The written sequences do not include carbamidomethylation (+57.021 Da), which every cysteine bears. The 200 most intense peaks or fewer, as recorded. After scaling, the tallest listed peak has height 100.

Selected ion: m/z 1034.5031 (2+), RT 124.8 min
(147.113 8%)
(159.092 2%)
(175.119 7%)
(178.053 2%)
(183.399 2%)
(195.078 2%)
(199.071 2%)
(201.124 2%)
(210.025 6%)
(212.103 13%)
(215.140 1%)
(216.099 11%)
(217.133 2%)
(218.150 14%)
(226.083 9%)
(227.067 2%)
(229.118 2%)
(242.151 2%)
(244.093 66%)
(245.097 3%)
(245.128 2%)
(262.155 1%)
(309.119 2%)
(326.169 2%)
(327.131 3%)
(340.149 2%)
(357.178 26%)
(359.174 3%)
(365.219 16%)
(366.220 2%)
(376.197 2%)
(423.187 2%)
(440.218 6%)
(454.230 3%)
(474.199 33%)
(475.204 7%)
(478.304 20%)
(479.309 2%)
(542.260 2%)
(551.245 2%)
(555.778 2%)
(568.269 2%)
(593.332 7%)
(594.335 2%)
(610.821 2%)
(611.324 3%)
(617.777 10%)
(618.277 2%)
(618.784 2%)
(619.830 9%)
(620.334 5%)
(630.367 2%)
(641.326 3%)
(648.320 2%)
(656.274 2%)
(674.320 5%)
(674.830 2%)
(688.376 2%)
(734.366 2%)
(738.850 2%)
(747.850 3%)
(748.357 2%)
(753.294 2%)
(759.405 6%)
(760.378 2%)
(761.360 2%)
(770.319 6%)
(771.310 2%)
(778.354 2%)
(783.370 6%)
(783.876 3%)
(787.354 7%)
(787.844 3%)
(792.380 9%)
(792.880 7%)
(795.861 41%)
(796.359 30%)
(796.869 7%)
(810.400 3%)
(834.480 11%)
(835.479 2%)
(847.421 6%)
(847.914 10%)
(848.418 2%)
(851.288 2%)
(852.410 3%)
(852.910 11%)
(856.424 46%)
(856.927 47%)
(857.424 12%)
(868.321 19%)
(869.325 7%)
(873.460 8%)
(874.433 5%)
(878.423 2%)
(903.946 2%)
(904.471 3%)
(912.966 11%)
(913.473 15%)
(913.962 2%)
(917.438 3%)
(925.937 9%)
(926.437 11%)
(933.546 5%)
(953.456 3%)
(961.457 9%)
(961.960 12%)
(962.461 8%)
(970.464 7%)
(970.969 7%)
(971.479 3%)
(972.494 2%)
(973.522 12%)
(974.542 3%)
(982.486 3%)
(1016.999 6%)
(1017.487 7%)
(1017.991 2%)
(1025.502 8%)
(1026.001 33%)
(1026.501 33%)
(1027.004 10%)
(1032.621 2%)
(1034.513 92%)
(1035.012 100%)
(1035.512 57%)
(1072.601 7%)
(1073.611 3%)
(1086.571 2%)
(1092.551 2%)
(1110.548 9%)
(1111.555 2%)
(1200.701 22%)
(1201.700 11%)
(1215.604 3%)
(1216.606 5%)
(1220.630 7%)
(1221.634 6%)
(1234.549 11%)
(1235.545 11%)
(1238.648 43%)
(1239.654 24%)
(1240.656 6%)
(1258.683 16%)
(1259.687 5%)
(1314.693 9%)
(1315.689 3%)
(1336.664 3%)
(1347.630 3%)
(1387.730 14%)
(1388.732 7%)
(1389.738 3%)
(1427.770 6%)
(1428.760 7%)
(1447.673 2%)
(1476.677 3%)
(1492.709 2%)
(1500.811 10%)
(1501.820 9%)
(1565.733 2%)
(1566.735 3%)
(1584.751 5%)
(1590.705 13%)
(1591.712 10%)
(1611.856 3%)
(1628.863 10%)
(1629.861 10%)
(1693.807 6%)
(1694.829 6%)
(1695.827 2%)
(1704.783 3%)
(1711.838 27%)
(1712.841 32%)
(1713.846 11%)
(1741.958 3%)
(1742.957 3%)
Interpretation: NEIPFNDPAVVGALDIFAK plus a calcium ion in place of two protons (+37.947 Da), site not determined 90%
Precursor neutral mass: 2066.992 Da
Fragment ions:
- 147.11: y1
- 201.12: y2-NH3
- 216.10: a2
- 217.13: int PF-CO
- 218.15: y2
- 226.08: b2-H2O
- 227.07: b2-NH3
- 229.12: int LD
- 242.15: int GAL
- 244.09: b2
- 245.10: b2 13C
- 245.13: int PF
- 340.15: b3-NH3
- 357.18: b3
- 359.17: int PFN
- 365.22: y3
- 366.22: y3 13C
- 454.23: b4
- 478.30: y4
- 479.31: y4 13C
- 593.33: y5
- 594.34: y5 13C
- 734.37: y14++
- 834.48: y8
- 835.48: y8 13C
- 847.42: y16-H2O++
- 847.91: y16-NH3++
- 848.42: y16-NH3++ 13C
- 851.29: b7-NH3
- 856.42: y16++
- 856.93: y16++ 13C
- 857.42: y16++ 13C2
- 868.32: b7
- 869.33: b7 13C
- 912.97: y17++
- 913.47: y17++ 13C
- 933.55: y9
- 1025.50: parent-H2O++
- 1026.00: parent-NH3++
- 1026.50: parent-NH3++ 13C
- 1027.00: parent-NH3++ 13C2
- 1032.62: y10
- 1034.51: parent++
- 1035.01: parent++ 13C
- 1035.51: parent++ 13C2
- 1200.70: y12
- 1201.70: y12 13C
- 1234.55: b11
- 1235.55: b11 13C
- 1336.66: y13-NH3
- 1590.71: b15
- 1591.71: b15 13C
- 1711.84: y16
- 1712.84: y16 13C
- 1713.85: y16 13C2

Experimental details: Protease: trypsin. The spectra were recorded on Q Exactive.